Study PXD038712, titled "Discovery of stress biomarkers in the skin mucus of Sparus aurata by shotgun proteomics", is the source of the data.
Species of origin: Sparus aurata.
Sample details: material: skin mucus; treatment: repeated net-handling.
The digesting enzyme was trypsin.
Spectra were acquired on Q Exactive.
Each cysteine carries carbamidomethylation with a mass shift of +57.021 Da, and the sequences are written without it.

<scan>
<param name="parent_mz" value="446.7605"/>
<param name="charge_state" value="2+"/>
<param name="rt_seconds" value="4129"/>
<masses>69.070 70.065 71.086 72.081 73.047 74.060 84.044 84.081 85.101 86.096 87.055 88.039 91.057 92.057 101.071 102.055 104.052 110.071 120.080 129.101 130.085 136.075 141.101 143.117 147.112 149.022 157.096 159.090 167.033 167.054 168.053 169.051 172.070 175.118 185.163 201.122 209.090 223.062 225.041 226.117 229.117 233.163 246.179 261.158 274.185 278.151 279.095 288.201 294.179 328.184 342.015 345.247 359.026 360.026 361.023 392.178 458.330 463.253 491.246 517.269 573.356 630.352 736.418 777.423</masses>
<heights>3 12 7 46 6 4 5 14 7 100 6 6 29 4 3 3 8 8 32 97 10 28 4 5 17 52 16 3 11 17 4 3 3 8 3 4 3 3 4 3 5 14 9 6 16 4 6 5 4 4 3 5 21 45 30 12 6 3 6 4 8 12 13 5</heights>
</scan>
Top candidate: GVYDIVVK
Confidence: 0.99
Also possible: -
Formula: C42H69N9O12
Error: -0.1 ppm
Explained intensity: 48%
Stretches of unproven order: G1-V2
Peaks accounted for: 147.112 is y1 +K, 246.179 is y2 +V, 345.247 is y3 +V, 458.330 is y4 +I, 573.356 is y5 +D, 736.418 is y6 +Y, 157.096 is b2 +GV, 130.085 is y1-NH3, 129.101 is a2, 201.122 is int. DI-CO, 229.117 is int. DI, 279.095 is int. YD, 328.184 is int. DIV, 392.178 is int. YDI, 491.246 is int. VYDI, 72.081 is imm V, 84.081 is imm K-NH3, 86.096 is imm L/I, 88.039 is imm D, 136.075 is imm Y